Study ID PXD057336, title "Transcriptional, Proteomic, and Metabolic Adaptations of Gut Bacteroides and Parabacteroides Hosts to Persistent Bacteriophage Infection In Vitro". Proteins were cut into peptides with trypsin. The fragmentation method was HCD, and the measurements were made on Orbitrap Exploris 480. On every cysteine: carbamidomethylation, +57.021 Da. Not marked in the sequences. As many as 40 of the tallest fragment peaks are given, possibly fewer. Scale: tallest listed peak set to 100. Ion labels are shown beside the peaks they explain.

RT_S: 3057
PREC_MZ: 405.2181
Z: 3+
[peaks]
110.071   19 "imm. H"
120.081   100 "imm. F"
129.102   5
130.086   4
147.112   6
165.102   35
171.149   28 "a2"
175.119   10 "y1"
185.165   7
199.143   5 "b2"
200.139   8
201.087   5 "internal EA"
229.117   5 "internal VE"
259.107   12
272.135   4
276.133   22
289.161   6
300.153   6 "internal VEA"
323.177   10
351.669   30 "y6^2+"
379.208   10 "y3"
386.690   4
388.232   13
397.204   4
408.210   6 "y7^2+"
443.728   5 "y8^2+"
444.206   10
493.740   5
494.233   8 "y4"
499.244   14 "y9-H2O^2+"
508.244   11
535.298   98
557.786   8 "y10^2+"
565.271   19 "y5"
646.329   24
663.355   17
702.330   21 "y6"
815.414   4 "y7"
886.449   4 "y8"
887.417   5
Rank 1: VVEAIHADFGR (prob. 90%)
PTMs: none | Molecular formula: C54H84N16O16 | Mass error: +6.0 ppm | Explained intensity: 50% | Bonds covered: 9 of 10 | Protein match: 3-oxoacyl-[acyl-carrier-protein] reductase (fabG, A0A415N4V7) | Organism: Bacteroides intestinalis | Stretches of unproven order: F9-G10